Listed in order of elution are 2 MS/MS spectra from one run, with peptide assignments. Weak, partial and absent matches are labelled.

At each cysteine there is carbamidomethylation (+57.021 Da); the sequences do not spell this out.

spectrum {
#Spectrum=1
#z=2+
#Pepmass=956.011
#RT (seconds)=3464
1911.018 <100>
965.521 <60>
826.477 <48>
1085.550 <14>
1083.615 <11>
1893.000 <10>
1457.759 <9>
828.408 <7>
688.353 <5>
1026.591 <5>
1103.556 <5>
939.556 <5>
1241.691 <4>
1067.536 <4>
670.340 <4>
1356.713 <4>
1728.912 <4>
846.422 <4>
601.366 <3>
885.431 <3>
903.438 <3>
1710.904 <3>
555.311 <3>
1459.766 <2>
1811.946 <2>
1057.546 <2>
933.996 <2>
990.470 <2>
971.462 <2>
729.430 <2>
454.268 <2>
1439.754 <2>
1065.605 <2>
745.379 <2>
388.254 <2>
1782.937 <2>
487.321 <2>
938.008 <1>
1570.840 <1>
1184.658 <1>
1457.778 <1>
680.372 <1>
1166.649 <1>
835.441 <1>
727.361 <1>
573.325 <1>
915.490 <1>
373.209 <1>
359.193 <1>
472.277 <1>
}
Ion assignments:
y3 +QIK 388.254
y4 +V 487.321
y5 +N 601.366
y7 +GA 729.430
y8 +P 826.477
y9 +L 939.556
y10 +S 1026.591
y11 +G 1083.615
y12 +T 1184.658
y13 +G 1241.691
y14 +D 1356.713
y15 +T 1457.759
y16 +I 1570.840
y18 +GT 1728.912
y19 +T[-18.0106] 1811.946
b5 454.268
b6 +T 555.311
b7 +D 670.340
b8 +G 727.361
b9 +T 828.408
b10 +G 885.431
b12 +SL 1085.550
y11-H2O 1065.605
y12-H2O 1166.649
y15-H2O 1439.754
y18-H2O 1710.904
b12-H2O 1067.536
a12 1057.546
p 1911.018
int TGSL 359.193
int GTIT 373.209
Suggested sequence: VT[-18.0106]GTITDGTGSLPGANVQIK - low; alternatively VTGT[-18.0106]ITDGTGSLPGANVQIK - very low; alternatively VTGTIT[-18.0106]DGTGSLPGANVQIK - very low
The peaks do not settle the modification site.
Observed mass: 1910.007 Da

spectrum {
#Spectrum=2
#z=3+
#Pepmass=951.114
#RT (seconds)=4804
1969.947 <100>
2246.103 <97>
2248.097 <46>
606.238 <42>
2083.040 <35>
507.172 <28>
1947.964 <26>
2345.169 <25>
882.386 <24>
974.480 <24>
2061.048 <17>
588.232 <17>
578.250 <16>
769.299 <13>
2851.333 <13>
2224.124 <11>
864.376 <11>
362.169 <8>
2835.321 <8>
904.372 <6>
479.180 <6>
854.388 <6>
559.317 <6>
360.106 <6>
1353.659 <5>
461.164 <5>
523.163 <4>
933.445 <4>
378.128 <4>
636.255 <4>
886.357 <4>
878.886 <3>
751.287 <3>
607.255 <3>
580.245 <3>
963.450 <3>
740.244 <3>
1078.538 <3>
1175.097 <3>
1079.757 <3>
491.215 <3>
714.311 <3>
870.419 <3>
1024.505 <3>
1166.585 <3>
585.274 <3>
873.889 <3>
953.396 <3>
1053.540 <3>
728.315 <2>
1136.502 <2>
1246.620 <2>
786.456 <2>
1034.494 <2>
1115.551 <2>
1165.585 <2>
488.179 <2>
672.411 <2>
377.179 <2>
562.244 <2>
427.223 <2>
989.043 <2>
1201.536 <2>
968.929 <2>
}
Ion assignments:
y6 559.317
y7 +I 672.411
y8 +N 786.456
y10 +YE 1078.538
y11 +S 1165.585
y13 +ST 1353.659
y19 1969.947
y20 +L 2083.040
y21 +Y 2246.103
y22 +V 2345.169
y23 2+ +F 1246.620
b3 +EDD 360.106
b4 +F 507.172
b5 +V 606.238
b6 +Y 769.299
b7 +L 882.386
b5-H2O 588.232
b6-H2O 751.287
b7-H2O 864.376
a4 479.180
a5 578.250
a7 854.388
p 2851.333
int DFV 362.169
int DDF 378.128
y11 M+1 1166.585
Suggested sequence: EDDFVYLPTDPLASTSYENILGGNAK and a sodium ion in place of a proton (+21.982 Da), position not fixed by the fragments - low
Observed mass: 2850.320 Da

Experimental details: Source species: Flavobacterium johnsoniae. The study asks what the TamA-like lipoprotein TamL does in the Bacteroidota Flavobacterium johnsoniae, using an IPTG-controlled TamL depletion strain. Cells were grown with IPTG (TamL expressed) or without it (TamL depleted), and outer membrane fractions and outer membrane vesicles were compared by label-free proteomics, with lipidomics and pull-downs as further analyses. Sample conditions: medium: CYE medium. The protease here was trypsin. Acquisition instrument: timsTOF Pro.